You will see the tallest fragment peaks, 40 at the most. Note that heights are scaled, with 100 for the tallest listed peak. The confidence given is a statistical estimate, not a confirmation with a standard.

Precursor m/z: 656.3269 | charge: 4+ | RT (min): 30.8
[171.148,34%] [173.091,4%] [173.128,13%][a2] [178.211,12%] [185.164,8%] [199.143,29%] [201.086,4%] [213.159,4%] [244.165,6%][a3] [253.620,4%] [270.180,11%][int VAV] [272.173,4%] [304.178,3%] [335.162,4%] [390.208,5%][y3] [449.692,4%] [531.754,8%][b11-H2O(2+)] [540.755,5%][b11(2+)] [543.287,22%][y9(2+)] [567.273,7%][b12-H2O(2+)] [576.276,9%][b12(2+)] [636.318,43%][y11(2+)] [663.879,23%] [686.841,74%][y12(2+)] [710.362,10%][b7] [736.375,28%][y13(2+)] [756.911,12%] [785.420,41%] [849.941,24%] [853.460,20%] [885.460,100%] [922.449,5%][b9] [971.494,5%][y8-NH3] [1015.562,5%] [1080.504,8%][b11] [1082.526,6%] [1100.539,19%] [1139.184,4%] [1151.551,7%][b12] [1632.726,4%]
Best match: TVAVHMAPDTGAVTGEPEVVRDNTR 90%
Formula: C109H180N34O39S
Precursor error: -3.1 ppm
Intensity explained: 41%
Cleavages seen: 8 of 24
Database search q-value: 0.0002
Observed mass: 2621.278 Da
Order not fixed by the main ion series: T1-A7, P8-D9, T10-G11, G15-E16, P17-D22, N23-R25

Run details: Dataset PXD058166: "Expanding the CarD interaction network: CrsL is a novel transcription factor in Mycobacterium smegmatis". The material is from Mycolicibacterium smegmatis. Sample details: material: cells; genotype: CarD-FLAG; treatment: anhydrotetracycline induction; dose: 1 ng/mL anhydrotetracycline; time: stationary phase (24 h); medium: Middlebrook 7H9 with 0.2% glycerol and 0.05% Tween 80; extract: anti-FLAG immunoprecipitation eluate. Enzyme used for proteolysis: trypsin. Instrument and fragmentation method: Orbitrap Fusion Lumos, HCD.